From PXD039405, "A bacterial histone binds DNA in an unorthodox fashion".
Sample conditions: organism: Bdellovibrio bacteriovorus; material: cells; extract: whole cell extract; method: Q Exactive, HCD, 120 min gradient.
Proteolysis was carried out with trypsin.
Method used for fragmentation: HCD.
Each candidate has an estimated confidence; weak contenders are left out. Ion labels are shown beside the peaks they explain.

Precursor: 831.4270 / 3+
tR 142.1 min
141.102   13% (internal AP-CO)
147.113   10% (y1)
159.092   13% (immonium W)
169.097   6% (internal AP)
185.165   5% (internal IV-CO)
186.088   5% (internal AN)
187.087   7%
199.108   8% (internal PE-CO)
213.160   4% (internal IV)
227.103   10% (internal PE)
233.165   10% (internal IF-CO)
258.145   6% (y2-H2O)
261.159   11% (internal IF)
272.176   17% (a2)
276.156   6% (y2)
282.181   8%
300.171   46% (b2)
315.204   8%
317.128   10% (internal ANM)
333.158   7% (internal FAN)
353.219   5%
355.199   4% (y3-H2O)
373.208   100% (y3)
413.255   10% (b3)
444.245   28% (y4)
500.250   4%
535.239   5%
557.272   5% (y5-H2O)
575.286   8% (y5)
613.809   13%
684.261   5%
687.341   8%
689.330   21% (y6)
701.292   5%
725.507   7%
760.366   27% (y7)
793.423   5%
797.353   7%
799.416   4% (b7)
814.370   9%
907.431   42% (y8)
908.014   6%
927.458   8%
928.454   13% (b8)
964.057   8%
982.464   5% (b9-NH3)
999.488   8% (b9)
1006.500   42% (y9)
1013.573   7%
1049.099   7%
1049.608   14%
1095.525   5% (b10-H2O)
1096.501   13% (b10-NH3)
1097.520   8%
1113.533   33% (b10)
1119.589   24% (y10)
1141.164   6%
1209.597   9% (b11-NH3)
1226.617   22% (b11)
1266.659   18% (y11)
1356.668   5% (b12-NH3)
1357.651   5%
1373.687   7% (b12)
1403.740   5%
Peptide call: LWITNGNEANIFIVFANMAPEK (prob. 99%)
Modified residues: none | Elemental formula: C115H174N28O32S | Calculated mass: 2491.2570 Da | Precursor mass error: +0.9 ppm | Bonds covered: 17 of 21 | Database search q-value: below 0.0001 | Protein: Short/branched chain specific acyl-CoA dehydrogenase, mitochondrial (B9G79_09220, A0A1Z3N8D1) | Neutral mass: 2491.259 Da | Order not fixed by the main ion series: L1-W2, T4-N7